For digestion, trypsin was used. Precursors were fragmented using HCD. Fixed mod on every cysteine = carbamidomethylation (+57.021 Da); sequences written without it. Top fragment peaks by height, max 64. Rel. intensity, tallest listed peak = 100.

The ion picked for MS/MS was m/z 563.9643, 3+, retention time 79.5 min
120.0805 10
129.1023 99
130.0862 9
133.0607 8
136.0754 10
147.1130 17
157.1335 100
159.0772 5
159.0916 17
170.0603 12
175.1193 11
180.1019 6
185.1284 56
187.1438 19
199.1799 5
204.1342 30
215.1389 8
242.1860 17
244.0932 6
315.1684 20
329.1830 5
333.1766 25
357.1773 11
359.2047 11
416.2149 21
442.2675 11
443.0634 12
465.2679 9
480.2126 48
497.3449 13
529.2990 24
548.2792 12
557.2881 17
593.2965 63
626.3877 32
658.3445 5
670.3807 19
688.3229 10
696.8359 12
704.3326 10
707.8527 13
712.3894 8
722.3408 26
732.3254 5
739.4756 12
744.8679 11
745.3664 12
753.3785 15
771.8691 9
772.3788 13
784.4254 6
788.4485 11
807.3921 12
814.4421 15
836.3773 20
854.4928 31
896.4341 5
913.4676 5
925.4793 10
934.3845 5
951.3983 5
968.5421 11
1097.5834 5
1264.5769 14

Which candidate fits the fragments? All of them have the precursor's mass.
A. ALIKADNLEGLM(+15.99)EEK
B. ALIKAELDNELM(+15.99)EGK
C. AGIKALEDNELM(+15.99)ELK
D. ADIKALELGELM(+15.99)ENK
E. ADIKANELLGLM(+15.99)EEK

ALIKAELDNELM(+15.99)EGK (B).

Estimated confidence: confident
What each peak is:
  129.1023 y(1)-H2O
  130.0862 y(1)-NH3
  147.1130 y(1)
  157.1335 a(2)
  185.1284 b(2)
  204.1342 y(2)
  242.1860 internal-IK
  244.0932 internal-NE
  315.1684 y(3)-H2O
  329.1830 internal-KAE
  333.1766 y(3)
  357.1773 internal-NEL
  416.2149 y(4)-CH4SO
  442.2675 internal-IKAE
  480.2126 y(4)
  497.3449 b(5)
  529.2990 y(5)-CH4SO
  593.2965 y(5)
  626.3877 b(6)
  658.3445 y(6)-CH4SO
  688.3229 y(12)-NH3 2+
  696.8359 y(12) 2+
  704.3326 y(6)-H2O
  722.3408 y(6)
  739.4756 b(7)
  744.8679 y(13)-NH3 2+
  745.3664 y(13)-NH3 2+ 13C
  753.3785 y(13) 2+
  772.3788 y(7)-CH4SO
  836.3773 y(7)
  854.4928 b(8)
  934.3845 y(8)-NH3
  968.5421 b(9)
  1097.5834 b(10)
  1264.5769 y(11)